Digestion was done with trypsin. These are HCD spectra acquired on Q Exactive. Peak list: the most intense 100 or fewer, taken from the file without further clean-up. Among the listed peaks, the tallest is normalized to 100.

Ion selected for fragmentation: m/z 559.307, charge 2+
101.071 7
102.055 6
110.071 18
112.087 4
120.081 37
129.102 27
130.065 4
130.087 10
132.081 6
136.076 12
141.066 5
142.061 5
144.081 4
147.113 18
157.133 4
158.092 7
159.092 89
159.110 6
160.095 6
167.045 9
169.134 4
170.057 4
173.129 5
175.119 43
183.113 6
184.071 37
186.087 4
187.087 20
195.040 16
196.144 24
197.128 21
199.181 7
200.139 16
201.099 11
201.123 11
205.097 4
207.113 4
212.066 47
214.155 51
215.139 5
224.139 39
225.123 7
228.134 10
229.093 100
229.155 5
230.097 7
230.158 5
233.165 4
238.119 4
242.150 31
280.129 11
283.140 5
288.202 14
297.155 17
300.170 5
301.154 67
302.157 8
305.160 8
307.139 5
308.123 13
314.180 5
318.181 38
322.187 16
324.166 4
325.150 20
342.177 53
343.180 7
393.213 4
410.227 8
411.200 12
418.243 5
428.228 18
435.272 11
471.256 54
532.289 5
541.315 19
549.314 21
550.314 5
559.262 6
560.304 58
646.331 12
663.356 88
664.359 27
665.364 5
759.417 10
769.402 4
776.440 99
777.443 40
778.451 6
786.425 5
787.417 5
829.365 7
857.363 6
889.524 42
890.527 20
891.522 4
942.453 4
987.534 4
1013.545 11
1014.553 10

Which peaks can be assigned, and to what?
175.12 y1 +R, 322.19 y2 +F, 435.27 y3 +L, 549.31 y4 +N, 663.36 y5 +N, 776.44 y6 +L, 889.52 y7 +L, 229.09 b2 +NN, 342.18 b3 +L, 158.09 y1-17, 305.16 y2-17, 418.24 y3-17, 532.29 y4-17, 646.33 y5-17, 759.42 y6-17, 212.07 b2-17, 324.17 b3-18, 325.15 b3-17, 201.10 a2, 314.18 a3, 112.09 immonium R-17, 120.08 immonium F, 230.10 b2 M+1, 343.18 b3 M+1, 550.31 y4 M+1, 664.36 y5 M+1, 665.36 y5 M+2, 777.44 y6 M+1, 778.45 y6 M+2, 890.53 y7 M+1

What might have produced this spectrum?
NNLLNNLFR (99%)

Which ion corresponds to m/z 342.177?
You are looking at b3 at m/z 342.177, which corresponds to the first 3 residues (NNL), charge 1+.

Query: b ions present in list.
b2 and b3.

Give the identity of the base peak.
The ion observed at m/z 229.093 is b2. It represents the first 2 residues (NN), charge 1+.